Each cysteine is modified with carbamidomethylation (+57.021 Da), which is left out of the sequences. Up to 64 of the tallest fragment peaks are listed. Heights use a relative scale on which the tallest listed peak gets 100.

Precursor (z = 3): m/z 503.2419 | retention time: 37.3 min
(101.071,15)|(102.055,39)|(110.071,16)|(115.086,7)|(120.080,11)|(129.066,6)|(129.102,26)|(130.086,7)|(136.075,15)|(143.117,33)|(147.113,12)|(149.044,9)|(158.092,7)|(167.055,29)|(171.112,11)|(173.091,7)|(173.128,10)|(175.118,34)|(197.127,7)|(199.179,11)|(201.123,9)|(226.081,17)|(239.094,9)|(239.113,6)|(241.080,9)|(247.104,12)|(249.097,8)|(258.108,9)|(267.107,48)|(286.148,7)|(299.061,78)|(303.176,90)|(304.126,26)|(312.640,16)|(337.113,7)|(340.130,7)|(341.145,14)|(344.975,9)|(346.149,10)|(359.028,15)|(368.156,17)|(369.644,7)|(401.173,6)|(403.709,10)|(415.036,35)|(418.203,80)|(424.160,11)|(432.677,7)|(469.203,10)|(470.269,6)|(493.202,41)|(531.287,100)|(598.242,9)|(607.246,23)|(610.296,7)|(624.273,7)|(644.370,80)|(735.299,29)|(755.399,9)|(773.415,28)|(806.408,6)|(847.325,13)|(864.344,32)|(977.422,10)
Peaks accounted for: y5+ at 531.29, y3+ at 303.18, y4+ at 418.20, y6+ at 644.37, b2+ at 267.11, b4+ at 493.20, imm E at 102.06, y1+ at 175.12, b7+ at 864.34, b6+ at 735.30, y7+ at 773.42, b5++ at 304.13, b5+ at 607.25, b6++ at 368.16, imm H at 110.07, imm Q at 101.07, int PEN at 341.15, b7-NH3+ at 847.33, b4++ at 247.10, b7-NH3++ at 424.16, b8+ at 977.42, int PENQ at 469.20, b3-H2O+ at 346.15, y7-H2O+ at 755.40, int PENQE at 598.24, int QE at 258.11, b2-H2O+ at 249.10, y3-NH3+ at 286.15, y1-NH3+ at 158.09, b7++ at 432.68, a2+ at 239.11, int GA at 129.07, y4-NH3+ at 401.17
Proposed peptide: HEPENQELLDGAR (confidence 0.99)
Modified residues: none
Calculated mass: 1506.7063 Da
Error: -1.6 ppm
Explained intensity: 65%
Backbone bonds with an ion: 9 of 12
Protein's organism: Marchantia polymorpha
Order not shown by the fragments: H1-E2, P3-E4, G11-A12

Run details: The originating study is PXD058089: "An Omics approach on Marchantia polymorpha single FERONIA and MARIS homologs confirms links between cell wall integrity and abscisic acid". Derived from Marchantia polymorpha. Conditions of this sample: run type: fraction series; material: thallus with rhizoids; pooled conditions: Tak-1, Tak-2, Mpfer-1, Mpmri-1; extract: strong cation exchange fractionation; fraction: SCX fraction 7. Protease: trypsin. These are HCD spectra acquired on Q Exactive Plus.